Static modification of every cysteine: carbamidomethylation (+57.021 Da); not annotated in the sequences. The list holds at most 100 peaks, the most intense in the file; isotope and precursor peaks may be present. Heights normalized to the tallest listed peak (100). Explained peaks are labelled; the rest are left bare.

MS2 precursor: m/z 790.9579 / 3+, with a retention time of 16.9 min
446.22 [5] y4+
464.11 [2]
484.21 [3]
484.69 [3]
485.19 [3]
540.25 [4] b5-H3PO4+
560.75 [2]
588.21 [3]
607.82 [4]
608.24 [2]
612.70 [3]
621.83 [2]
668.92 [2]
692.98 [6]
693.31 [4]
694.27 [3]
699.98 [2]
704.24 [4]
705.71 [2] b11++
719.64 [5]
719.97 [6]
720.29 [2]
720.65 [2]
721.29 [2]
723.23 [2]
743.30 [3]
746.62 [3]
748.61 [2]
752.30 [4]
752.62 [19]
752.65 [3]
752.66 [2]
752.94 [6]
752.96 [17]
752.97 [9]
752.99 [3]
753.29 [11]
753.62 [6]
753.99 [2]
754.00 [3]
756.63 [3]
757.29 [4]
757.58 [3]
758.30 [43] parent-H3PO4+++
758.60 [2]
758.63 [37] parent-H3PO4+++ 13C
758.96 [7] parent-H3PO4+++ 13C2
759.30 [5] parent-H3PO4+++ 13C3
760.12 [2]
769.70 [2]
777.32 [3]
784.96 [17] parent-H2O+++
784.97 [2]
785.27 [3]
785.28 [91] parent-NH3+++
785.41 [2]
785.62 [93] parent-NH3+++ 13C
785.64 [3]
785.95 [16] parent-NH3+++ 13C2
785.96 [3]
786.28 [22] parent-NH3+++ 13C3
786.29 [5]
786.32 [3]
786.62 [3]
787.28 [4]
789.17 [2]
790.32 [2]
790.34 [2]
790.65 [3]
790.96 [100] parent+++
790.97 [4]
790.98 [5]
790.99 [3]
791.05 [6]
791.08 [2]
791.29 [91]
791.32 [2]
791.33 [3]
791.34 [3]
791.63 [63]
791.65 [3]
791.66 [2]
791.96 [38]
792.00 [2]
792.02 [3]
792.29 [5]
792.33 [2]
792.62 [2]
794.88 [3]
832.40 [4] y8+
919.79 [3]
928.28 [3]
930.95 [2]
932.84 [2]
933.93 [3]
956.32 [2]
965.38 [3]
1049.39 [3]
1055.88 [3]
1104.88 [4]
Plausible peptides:
  QRGS(+79.97)ETGS(+79.97)ET(+79.97)HESDLAPSDK [20%]
  QRGS(+79.97)ET(+79.97)GS(+79.97)ETHESDLAPSDK [20%]
  QRGS(+79.97)ET(+79.97)GSET(+79.97)HESDLAPSDK [15%]
  another sequence or form [45%]
Observed mass: 2369.852 Da

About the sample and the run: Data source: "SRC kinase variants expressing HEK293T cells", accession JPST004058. The sample originates from Homo sapiens. Sample details: strain: HEK293T; material: cell lysate; extract: TiO2 phosphopeptide enrichment. Protease: trypsin.